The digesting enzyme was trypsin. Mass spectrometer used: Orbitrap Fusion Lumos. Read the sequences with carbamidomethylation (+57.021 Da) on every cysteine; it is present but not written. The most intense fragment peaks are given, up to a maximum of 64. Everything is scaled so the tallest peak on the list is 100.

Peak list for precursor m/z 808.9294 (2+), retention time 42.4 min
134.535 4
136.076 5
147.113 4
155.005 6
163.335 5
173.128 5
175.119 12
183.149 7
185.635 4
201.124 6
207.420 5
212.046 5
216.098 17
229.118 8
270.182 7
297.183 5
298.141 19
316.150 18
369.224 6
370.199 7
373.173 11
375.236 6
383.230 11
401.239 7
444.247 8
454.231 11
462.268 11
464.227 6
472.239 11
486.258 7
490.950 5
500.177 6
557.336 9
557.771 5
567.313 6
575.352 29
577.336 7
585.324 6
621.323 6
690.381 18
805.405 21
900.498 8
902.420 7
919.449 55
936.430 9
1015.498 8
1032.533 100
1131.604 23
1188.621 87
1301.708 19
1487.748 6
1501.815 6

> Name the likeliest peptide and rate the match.
LN[Deamidated]SLGVLNDDISSLR
Conf.: 0.98

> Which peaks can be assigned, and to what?
1032.533 y9, 1188.621 y11, 919.449 y8, 575.352 y5, 1131.604 y10, 805.405 y7, 298.141 b3-H2O, 1301.708 y12, 316.150 b3, 690.381 y6, 175.119 y1, 462.268 y4, 373.173 internal N[Deamidated]SLG, 557.336 y5-H2O, 229.118 b2, 1015.498 y9-NH3, 486.258 b5, 401.239 internal ISSL, 270.182 internal LGV, 902.420 y8-NH3, 375.236 y3, 567.313 b6-H2O, 585.324 b6, 201.124 a2

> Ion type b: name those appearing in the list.
b2, b3, b5 and b6.

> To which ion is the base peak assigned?
m/z 1032.533 represents y9, namely the last 9 residues (LNDDISSLR), charge 1+.